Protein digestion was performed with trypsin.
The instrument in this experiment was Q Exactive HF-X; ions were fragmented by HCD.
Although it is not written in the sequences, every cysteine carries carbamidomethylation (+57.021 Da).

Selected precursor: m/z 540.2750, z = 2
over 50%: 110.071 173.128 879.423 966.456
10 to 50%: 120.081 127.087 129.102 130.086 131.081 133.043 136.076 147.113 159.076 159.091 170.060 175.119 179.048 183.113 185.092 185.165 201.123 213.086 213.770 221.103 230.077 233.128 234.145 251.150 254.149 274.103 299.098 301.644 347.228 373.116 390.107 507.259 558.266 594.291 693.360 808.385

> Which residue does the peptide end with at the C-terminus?
Lysine, i.e. K.

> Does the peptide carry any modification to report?
Modifications to report: none.

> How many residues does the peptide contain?
Length: 10 residues.

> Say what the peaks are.
147.11 [y1] | 234.15 [y2] | 347.23 [y3] | 507.26 [y4] | 594.29 [y5] | 693.36 [y6] | 808.39 [y7] | 879.42 [y8] | 966.46 [y9] | 201.12 [b2] | 129.10 [y1-H2O] | 130.09 [y1-NH3] | 183.11 [b2-H2O] | 254.15 [b3-H2O] | 173.13 [a2] | 131.08 [int(SA-CO)] | 159.08 [int(SA)] | 274.10 [int(SAD)] | 133.04 [imm. C(cam)]

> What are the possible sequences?
ISADVSCLSK
Probability correct: 99%

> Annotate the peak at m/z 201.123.
The m/z 201.123 peak is b2, meaning the first 2 residues (IS), charge 1+.

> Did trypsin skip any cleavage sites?
No missed sites.